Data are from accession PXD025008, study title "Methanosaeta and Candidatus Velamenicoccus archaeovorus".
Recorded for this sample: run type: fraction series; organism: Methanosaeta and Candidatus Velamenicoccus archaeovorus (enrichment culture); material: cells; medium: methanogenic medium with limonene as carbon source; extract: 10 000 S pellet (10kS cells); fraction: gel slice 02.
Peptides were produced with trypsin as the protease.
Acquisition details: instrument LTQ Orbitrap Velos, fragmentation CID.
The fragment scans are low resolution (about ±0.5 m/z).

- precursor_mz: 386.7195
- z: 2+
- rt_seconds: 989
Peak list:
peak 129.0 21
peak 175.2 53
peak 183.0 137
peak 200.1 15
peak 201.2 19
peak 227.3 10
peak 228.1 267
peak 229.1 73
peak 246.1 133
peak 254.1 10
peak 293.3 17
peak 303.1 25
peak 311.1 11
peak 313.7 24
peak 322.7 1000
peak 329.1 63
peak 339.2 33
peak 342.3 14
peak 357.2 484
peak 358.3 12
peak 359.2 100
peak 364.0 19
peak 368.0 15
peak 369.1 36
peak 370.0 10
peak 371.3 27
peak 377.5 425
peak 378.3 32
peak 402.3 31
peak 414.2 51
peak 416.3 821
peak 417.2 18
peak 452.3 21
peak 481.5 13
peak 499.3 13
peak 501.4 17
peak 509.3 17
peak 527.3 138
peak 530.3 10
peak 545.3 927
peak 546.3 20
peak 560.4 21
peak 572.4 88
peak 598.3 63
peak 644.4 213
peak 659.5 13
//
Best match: GAVEGIAR
Confidence in the match: confident, 99%
Not ruled out: none in contention
Mods: none
Elemental formula: C32H57N11O11
Precursor mass error: +0.7 ppm
Residues the ladder does not order: G1-A2
What each peak is: 322.7 is y6 2+, 545.3 is y5, 416.3 is y4, 357.2 is b4, 377.5 is precursor-H2O 2+, 228.1 is b3, 644.4 is y6, 527.3 is b6, 246.1 is y2, 359.2 is y3, 329.1 is a4, 598.3 is b7, 175.2 is y1, 414.2 is b5, 339.2 is b4-H2O, 313.7 is y6-H2O 2+, 129.0 is b2, 546.3 is y5 iso1, 417.2 is y4 iso1, 358.3 is b4 iso1